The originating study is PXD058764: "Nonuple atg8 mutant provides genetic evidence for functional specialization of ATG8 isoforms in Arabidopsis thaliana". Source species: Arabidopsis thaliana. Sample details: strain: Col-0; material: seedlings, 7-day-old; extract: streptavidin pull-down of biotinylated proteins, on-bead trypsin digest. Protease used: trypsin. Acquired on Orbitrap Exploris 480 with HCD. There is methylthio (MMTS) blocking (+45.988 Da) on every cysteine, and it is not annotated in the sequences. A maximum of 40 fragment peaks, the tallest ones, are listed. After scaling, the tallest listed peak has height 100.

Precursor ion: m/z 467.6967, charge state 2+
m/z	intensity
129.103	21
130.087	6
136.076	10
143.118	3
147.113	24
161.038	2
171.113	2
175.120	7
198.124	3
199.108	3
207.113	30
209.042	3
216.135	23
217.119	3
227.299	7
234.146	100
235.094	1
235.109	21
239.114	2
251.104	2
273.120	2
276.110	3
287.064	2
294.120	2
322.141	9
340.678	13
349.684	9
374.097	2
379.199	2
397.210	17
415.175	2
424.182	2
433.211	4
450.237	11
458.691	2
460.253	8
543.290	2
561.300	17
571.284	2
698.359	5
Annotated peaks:
y5 561.300
y6-H2O 2+ 340.678
y6 2+ 349.684
y4 460.253
y1 175.120
y6 698.359
a2 209.042
b3 374.097
p-H2O 2+ 458.691
y5-H2O 543.290
y7 2+ 424.182
y7-H2O 2+ 415.175
y2-NH3 273.120
ID: SCHTAVDR
ID confidence: high, 99%
Mods: only the fixed ones
Matched intensity: 18%
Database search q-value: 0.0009
Source protein: Serotransferrin (TF, Q29443)
Protein positions: 472-479
Stretches of unproven order: A5-D7